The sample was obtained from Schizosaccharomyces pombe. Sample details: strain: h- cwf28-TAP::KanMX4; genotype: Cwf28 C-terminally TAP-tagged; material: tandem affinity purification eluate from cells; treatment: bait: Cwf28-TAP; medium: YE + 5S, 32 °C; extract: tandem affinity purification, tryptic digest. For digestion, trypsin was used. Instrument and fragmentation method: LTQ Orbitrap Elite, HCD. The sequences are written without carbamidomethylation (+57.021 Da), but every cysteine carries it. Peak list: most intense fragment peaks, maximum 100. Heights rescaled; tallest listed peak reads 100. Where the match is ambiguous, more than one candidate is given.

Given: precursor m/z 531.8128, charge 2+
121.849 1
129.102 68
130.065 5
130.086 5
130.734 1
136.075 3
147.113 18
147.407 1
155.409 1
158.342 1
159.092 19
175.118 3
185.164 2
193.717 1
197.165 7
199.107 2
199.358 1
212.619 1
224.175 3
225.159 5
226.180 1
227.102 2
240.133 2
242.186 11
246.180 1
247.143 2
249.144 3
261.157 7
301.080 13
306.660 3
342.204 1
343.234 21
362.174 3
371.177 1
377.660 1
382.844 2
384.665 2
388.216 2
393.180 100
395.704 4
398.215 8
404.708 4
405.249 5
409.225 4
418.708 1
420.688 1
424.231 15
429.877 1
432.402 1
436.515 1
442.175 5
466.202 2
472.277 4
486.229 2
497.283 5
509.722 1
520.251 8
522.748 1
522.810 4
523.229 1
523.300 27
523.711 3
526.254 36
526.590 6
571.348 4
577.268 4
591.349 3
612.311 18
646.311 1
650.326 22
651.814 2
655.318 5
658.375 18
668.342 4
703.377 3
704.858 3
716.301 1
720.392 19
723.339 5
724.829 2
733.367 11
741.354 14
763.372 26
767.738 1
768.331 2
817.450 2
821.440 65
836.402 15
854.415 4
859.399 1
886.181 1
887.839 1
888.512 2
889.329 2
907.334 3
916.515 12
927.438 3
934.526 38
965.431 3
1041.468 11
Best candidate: KLYSVEPVK
Estimated confidence: very high
PTMs: none
Chemical formula: C50H83N11O14
Calculated monoisotopic mass: 1061.6121 Da
Error: -1.0 ppm
Matched intensity: 42%
Cleavages seen: 8 of 8
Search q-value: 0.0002
Source protein: Large ribosomal subunit protein uL23A (rpl2501, Q10330)
Observed mass: 1061.611 Da
Order taken from the database: none
Fragment annotation:
* 129.10 = y1-H2O
* 130.09 = y1-NH3
* 136.08 = imm. Y
* 147.11 = y1
* 224.18 = b2-H2O
* 225.16 = b2-NH3
* 242.19 = b2
* 246.18 = y2
* 343.23 = y3
* 405.25 = b3
* 409.23 = b7 2+
* 472.28 = y4
* 522.81 = p-H2O 2+
* 523.30 = p-NH3 2+
* 571.35 = y5
* 591.35 = b5
* 658.38 = y6
* 720.39 = b6
* 817.45 = b7
* 821.44 = y7
* 916.52 = b8
* 934.53 = y8